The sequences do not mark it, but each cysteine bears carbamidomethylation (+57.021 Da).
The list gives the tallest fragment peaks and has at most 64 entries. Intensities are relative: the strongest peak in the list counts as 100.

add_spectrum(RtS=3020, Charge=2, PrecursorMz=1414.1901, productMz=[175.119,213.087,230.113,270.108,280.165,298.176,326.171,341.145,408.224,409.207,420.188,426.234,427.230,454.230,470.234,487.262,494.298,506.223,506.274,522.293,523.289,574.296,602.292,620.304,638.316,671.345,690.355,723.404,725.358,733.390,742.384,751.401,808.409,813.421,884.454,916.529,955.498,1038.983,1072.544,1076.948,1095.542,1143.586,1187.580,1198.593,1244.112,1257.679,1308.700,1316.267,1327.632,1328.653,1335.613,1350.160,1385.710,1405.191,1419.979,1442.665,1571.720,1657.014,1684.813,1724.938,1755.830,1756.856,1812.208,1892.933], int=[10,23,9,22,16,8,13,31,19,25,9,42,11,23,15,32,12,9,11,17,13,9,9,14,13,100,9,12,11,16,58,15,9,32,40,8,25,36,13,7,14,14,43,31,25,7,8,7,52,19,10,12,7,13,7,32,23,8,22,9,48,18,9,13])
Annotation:
y1 175.119
internal PD 213.087
internal GPD 270.108
internal LPS-H2O 280.165
internal LPS 298.176
internal PDL 326.171
b4 341.145
a5 426.234
b5 454.230
y5-NH3 470.234
y5 487.262
internal PSHAL 506.274
y6 574.296
b7-H2O 620.304
b7 638.316
y7 671.345
a8 723.404
y8-NH3 725.358
b8-H2O 733.390
y8 742.384
b8 751.401
y9 813.421
y10 884.454
y11 955.498
y21 2+ 1038.983
b11 1072.544
y22 2+ 1095.542
b12 1143.586
y24 2+ 1187.580
y13 1198.593
y25 2+ 1244.112
y14 1327.632
y27 2+ 1350.160
b14 1385.710
precursor-H2O 2+ 1405.191
y15 1442.665
y16 1571.720
y17 1684.813
y18 1755.830
Sequences that fit:
- AGPDLPSLPSHALEDEGWAAAAPSPGSAR: near certain, 99%
Modifications: none; Theoretical neutral mass: 2826.3573 Da; Precursor error: +3.0 ppm; From protein: Cdc42 effector protein 4 (CDC42EP4, Q9H3Q1); Protein's organism: Homo sapiens; Observed mass: 2826.366 Da; Residues whose order the peaks leave open: A1-G2, P3-D4, P6-S7, P9-H11, G17-W18, P25-A28

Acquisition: The biological source of the sample is Homo sapiens. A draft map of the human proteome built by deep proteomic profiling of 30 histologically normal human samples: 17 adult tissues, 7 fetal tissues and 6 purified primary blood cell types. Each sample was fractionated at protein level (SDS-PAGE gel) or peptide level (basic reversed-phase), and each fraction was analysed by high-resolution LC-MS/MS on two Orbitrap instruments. Conditions of this sample: clinical group: histologically normal; time: fetal; material: heart; extract: basic reversed-phase peptide fractionation; method: basic reversed-phase fractionation, LTQ Orbitrap Elite; fraction: 02. For digestion, trypsin was used. Precursors were fragmented using HCD.